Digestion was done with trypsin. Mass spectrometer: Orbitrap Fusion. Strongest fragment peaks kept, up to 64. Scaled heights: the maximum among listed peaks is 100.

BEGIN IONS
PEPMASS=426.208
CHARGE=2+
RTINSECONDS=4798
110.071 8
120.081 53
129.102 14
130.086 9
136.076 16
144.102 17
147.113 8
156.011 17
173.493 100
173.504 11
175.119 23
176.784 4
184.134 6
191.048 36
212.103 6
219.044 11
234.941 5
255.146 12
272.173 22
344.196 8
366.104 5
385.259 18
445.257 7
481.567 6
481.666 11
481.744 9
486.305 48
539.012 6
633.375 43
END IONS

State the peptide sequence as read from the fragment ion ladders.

The precursor has m/z 426.208 and charge 2+, which gives a neutral mass of 850.401 Da.

y series (read from the C-terminus; start 19.018, water plus a proton):
y1 175.119: +156.101 = R
y2 272.173: +97.054 = P
y3 385.259: +113.086 = L/I
y4 486.305: +101.046 = T
y5 633.375: +147.070 = F
Intact peptide (MH+) less the final y ion: 218.03 = a gap, perhaps C(+58.01) + G

Reading, N- to C-terminus: {218.03}FTLPR (unresolved stretches are given as masses). L stands for leucine or isoleucine, which have the same mass.

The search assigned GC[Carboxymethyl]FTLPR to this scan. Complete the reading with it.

Gap 218.03 -> GC[Carboxymethyl] (218.036)
The whole peptide comes to 850.401 Da, against 850.401 measured.

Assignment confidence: 99%
Annotation: F immonium 120.081, y1 175.119, a2 191.048, b2 219.044, y2-NH3 255.146, y2 272.173, y3 385.259, y4 486.305, y5 633.375